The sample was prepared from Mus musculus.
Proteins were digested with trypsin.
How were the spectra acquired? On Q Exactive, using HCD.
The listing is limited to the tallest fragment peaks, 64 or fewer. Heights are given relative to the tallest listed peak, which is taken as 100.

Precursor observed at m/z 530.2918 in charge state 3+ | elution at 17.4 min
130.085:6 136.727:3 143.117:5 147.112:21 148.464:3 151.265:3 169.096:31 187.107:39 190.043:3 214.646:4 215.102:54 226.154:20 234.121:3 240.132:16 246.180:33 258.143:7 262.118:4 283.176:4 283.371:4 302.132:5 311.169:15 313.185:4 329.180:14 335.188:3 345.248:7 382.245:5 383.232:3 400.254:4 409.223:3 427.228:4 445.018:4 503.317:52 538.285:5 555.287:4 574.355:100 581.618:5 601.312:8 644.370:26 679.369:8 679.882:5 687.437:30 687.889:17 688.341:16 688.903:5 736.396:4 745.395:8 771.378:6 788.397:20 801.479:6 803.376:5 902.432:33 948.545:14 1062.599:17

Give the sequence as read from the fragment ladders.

Precursor at m/z 530.2918 and 3+, hence neutral mass 1587.854 Da.

y series, read from the C-terminus, beginning at water plus a proton (19.018):
y1 147.112: +128.094 = K
y2 246.180: +99.068 = V
y3 345.248: +99.068 = V
y5 503.317: +158.069 = a gap (could be A + S, or G + T, in either order)
y6 574.355: +71.038 = A
y7 687.437: +113.082 = L/I
y8 801.479: +114.042 = N
y9 948.545: +147.066 = F
y10 1062.599: +114.054 = N
MH+ exceeds the last y ion by 526.26, corresponding to an unresolved gap

b ions: N-terminus first, starting mass one proton (1.007):
b2 215.102: +214.095 = a gap (could be D + V, in either order)
b3 302.132: +87.030 = S
b ion 788.397: +486.265 = an unresolved gap
b ion 902.432: +114.035 = N

Joining the ladders at b 302.132 and y 1062.599: 225.14 = a gap (could be K + P, in either order)

Combined: [gap 214.095]S[gap 225.14]NFNLA[gap 158.069]VVK. These steps give only the mass of each gap. L is written for L/I.

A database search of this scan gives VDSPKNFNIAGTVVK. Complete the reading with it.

Gap 214.095 -> VD (214.095)
Gap 225.14 -> PK (225.148)
Gap 158.069 -> GT (158.069)
Whole peptide: calculated 1587.862 Da, measured 1587.854.

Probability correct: 99%
Peaks accounted for: {"y1": 147.112, "y2": 246.180, "y3": 345.248, "y5": 503.317, "y6": 574.355, "y7": 687.437, "y8": 801.479, "y9": 948.545, "y10": 1062.599, "y12 2+": 644.370, "y13 2+": 687.889, "y14 2+": 745.395, "b2": 215.102, "b3": 302.132, "b7": 788.397, "b8": 902.432, "y1-NH3": 130.085, "y4-H2O 2+": 214.646, "y13-NH3 2+": 679.369, "y14-H2O 2+": 736.396, "a2": 187.107, "int. PK": 226.154, "int. NF-CO": 234.121, "int. GTV-H2O": 240.132, "int. GTV": 258.143, "int. NF": 262.118, "int. SPK": 313.185, "int. AGTV": 329.180, "int. SPKN": 427.228}